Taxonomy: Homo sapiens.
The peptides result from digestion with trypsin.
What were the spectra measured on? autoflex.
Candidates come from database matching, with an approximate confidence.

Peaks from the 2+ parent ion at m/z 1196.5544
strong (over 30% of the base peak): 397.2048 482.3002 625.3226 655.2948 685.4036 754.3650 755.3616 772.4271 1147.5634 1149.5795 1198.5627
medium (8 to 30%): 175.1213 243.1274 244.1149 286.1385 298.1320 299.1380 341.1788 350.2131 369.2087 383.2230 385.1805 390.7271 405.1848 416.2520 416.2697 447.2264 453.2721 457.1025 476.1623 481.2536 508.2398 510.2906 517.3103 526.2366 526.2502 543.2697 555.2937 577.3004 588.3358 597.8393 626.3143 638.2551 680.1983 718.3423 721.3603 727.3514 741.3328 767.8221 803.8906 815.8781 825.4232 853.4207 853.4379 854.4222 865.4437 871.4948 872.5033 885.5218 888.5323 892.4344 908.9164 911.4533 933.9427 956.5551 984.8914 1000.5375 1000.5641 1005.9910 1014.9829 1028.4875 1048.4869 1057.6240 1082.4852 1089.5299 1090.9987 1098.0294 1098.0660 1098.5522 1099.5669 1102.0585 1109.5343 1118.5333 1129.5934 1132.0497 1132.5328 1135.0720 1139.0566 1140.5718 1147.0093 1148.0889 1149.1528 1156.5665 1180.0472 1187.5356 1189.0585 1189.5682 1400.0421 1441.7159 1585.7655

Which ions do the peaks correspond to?
y1 at 175.12; y4 at 416.27; y5 at 517.31; y6 at 588.34; y7 at 685.40; y8 at 772.43; y9 at 871.49; y10 at 1000.54; y11 at 1129.59; y21++ at 1147.01; b4 at 397.20; b5 at 510.29; b6 at 625.32; b7 at 754.37; b8 at 853.44; y14-H3PO4 at 1441.72; y14-H3PO4++ at 721.36; y21-H3PO4++ at 1098.03; b9-H2O at 892.43; a5 at 482.30; p-H3PO4++ at 1147.56; p-H2O++ at 1187.54; internal EVG at 286.14; internal PAELD at 526.25; internal PAELDE at 655.29

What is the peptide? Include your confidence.
VPAELDEVGS(ph)WEEVSPATAAVR
How sure: 0.99
Runners-up: none close

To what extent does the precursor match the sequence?
Calculated m/z 1196.5570 implies an error of -2.2 ppm.

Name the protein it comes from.
Rho GTPase-activating protein 27 (ARHGAP27, Q6ZUM4), residues 472 to 493.

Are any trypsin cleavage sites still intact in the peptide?
No missed sites.

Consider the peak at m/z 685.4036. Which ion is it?
The signal at m/z 685.4036 corresponds to y7, namely the last 7 residues (PATAAVR), charge 1+.